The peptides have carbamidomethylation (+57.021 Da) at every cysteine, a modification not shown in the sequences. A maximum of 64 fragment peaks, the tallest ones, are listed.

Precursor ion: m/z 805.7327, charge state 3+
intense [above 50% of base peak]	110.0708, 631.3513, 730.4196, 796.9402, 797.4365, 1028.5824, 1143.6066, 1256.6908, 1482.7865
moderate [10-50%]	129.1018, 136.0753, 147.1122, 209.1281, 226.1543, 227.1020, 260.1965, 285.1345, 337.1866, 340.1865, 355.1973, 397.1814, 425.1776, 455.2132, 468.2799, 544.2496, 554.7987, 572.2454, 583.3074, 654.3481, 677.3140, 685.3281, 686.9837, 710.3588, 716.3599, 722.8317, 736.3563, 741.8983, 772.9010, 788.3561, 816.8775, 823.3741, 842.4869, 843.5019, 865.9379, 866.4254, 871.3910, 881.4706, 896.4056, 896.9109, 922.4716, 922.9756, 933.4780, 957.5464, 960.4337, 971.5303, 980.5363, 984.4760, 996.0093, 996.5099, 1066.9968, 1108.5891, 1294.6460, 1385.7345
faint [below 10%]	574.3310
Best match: GTEHFLADIHGEHEAFQHVLK (0.99)
Modifications: none; Chemical formula: C109H159N31O32; Precursor error: -0.2 ppm; Bond coverage: 13 of 20; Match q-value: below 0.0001; Protein match: Fructose-1,6-bisphosphatase class 3 (fbp, A0A2D3L4N5); Species: Prevotella intermedia; Observed mass: 2414.176 Da; Residues the ladder does not order: G1-H4, A7-D8, G11-E12, A15-F16, H18-V19
Marked peaks:
  147.1122 y1
  260.1965 y2
  842.4869 y7
  971.5303 y8
  1108.5891 y9
  554.7987 y9 2+
  1294.6460 y11
  716.3599 y12 2+
  772.9010 y13 2+
  865.9379 y15 2+
  922.4716 y16 2+
  996.0093 y17 2+
  425.1776 b4
  572.2454 b5
  685.3281 b6
  871.3910 b8
  984.4760 b9
  722.8317 b13 2+
  896.4056 b16 2+
  960.4337 b17 2+
  129.1018 y1-H2O
  397.1814 a4
  544.2496 a5
  110.0708 Imm-H
  896.9109 b16 2+ M+1
  922.9756 y16 2+ M+1
  996.5099 y17 2+ M+1
Probable second peptide in the scan: KPELDANIVGTNIAR, 2+, precursor 805.95. Ions: b2 226.1543, b3 355.1973, b4 468.2799, y5 574.3310, b5 583.3074, y6 631.3513, b6 654.3481, y7 730.4196, y8 843.5019, b8 881.4706, y9 957.5464, b9 980.5363, y10 1028.5824, y11 1143.6066, y12 1256.6908, y13 1385.7345, y14 1482.7865

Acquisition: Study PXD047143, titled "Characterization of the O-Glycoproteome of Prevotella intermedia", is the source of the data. Organism of origin: Prevotella intermedia ATCC 25611 = DSM 20706. Experimental condition: strain: ATCC 25611. Cleavage enzyme: trypsin. Instrument | Orbitrap Fusion Lumos.